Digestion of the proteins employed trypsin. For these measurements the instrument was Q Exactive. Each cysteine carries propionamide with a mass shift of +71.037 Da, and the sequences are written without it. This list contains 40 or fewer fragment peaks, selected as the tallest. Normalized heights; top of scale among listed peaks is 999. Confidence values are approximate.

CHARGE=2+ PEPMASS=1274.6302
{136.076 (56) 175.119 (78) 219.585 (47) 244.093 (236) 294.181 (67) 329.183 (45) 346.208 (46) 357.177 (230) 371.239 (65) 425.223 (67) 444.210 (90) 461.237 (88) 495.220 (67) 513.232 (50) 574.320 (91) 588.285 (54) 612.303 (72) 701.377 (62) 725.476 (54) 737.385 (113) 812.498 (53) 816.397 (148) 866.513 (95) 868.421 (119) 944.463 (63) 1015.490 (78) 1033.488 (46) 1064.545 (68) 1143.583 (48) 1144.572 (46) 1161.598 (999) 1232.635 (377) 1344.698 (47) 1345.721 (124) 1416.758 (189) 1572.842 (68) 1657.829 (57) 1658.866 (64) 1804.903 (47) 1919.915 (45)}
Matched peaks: 346.208 (y3 +QAK) | 461.237 (y4 +D) | 574.320 (y5 +L) | 737.385 (y6 +Y) | 868.421 (y7 +M) | 1064.545 (y9 +PV) | 1161.598 (y10 +P) | 1232.635 (y11 +A) | 1345.721 (y12 +I) | 1416.758 (y13 +A) | 1572.842 (y15 +GV) | 244.093 (b2 +NE) | 357.177 (b3 +L) | 444.210 (b4 +S) | 1143.583 (y10-H2O) | 1144.572 (y10-NH3) | 513.232 (b5-H2O) | 612.303 (b6-H2O) | 329.183 (a3) | 294.181 (internal-PPV) | 425.223 (internal-PPVM) | 588.285 (internal-PPVMY) | 136.076 (immonium Y)
Suggested sequence: NELSSVDGCGVAIAPPVMYLDQAK
Estimated confidence: 99%
Elemental formula: C110H178N28O37S2
Mass error: +4.3 ppm
Matched intensity: 75%
Bond coverage: 14 of 23
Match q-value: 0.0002
Observed mass: 2547.246 Da